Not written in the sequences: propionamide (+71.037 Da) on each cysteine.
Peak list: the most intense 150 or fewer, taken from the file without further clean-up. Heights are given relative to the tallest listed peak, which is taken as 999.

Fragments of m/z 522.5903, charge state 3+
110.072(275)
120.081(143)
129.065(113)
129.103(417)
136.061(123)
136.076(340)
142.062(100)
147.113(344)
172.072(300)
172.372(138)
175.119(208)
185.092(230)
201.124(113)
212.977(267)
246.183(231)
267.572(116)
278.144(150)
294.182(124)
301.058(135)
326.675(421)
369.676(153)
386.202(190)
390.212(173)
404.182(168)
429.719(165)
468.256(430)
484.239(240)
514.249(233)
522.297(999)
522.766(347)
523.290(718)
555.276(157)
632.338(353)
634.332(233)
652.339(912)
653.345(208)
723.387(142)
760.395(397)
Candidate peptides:
#1 PSADLANSSAPSPSHK (99%)
Formula: C65H104N20O25
Monoisotopic mass: 1564.7481 Da
Precursor mass error: +0.6 ppm
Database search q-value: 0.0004
Protein: Serine/threonine-protein kinase MARK2 (MARK2, A0AAA9T8T9)
Location: 378-393
Neutral mass: 1564.749 Da
Interpreted peaks: 110.072 [immonium H] | 129.103 [y1-H2O] | 147.113 [y1] | 185.092 [b2] | 278.144 [y5^2] | 326.675 [y6^2] | 386.202 [internal-LANS] | 468.256 [y4] | 484.239 [b5] | 555.276 [b6] | 634.332 [y6-H2O] | 652.339 [y6] | 653.345 [y6 iso1] | 723.387 [y7]

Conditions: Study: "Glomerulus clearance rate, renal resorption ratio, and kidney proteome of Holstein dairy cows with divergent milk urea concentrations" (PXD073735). The biological source of the sample is Bos taurus. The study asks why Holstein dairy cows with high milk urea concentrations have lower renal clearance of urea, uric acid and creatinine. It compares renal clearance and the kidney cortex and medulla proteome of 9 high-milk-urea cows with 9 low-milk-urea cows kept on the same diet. Experimental condition: strain: German Holstein; material: kidney cortex and medulla; medium: total mixed ration, 15% crude protein. Digestion was done with trypsin. The measurements were made on Q Exactive HF.